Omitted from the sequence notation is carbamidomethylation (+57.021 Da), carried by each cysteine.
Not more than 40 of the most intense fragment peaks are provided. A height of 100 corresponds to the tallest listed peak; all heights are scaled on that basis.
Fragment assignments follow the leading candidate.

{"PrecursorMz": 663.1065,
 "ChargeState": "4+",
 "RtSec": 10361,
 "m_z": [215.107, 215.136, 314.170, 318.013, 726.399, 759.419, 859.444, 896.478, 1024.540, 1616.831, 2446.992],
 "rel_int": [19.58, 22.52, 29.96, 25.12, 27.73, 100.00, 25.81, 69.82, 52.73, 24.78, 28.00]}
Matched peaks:
- b2, 215.107
- int LEA, 314.170
- y7, 759.419
- y8, 896.478
- y9, 1024.540
Peptide: VDLTASEWALLEALIQHPGMIVSR (weak, 60%)
Neutral mass: 2648.397 Da

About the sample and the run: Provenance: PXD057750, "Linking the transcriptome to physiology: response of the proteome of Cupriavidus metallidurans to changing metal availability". Derived from Cupriavidus metallidurans CH34. The digest was prepared with trypsin. These are HCD spectra acquired on Orbitrap Exploris 480.